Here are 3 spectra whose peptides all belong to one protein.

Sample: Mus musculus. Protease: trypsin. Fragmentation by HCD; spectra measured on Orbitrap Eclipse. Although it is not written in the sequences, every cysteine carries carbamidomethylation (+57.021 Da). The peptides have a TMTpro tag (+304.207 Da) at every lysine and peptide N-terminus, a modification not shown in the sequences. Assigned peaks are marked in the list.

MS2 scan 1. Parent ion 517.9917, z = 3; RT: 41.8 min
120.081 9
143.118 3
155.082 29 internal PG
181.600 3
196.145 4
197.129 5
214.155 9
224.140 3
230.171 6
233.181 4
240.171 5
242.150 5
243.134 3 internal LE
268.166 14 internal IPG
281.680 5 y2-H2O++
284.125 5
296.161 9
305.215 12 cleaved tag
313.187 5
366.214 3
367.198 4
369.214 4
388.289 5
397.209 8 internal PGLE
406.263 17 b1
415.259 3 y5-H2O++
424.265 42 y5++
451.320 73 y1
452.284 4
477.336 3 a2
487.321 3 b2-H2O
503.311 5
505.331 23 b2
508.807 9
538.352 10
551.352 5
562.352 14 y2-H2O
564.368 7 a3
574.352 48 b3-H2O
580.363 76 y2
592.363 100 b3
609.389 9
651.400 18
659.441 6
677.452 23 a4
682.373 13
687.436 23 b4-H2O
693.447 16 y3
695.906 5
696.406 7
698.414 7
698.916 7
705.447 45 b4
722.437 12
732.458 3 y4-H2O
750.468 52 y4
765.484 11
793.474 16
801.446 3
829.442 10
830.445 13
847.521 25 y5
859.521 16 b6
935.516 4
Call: TVSIPGLEK [very strong, 99%]

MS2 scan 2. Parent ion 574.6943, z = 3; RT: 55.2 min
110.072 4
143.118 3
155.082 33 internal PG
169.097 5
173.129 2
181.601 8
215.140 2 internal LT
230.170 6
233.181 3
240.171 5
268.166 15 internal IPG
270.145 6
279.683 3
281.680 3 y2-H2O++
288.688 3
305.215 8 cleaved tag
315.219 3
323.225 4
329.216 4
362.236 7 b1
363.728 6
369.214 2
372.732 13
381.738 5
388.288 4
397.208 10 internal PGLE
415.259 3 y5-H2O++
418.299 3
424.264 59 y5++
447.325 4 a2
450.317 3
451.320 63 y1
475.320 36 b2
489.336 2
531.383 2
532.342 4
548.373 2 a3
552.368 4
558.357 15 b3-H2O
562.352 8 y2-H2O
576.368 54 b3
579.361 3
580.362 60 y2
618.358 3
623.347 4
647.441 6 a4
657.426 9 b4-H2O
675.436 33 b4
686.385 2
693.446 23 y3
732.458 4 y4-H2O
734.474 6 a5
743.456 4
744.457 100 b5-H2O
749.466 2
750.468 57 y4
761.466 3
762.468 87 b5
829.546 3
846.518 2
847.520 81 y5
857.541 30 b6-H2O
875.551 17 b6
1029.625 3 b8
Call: GLTVSIPGLEK [very strong, 99%]

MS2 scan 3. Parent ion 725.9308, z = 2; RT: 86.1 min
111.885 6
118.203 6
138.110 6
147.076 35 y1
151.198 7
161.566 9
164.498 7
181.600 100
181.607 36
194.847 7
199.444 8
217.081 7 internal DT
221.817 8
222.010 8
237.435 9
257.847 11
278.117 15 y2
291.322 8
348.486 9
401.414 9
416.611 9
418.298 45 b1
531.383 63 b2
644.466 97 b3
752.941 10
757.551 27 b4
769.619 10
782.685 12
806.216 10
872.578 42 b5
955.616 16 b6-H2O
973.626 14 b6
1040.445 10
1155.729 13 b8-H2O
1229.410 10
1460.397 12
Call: LLLLDTVTMQ [very strong, 99%]

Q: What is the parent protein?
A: Coatomer subunit gamma-1 (Copg1, Q9QZE5).

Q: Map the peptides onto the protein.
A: GLTVSIPGLEK (550-560), TVSIPGLEK (552-560), LLLLDTVTMQ (846-855).

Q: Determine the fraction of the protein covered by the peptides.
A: They cover 21 of 874 residues (2%).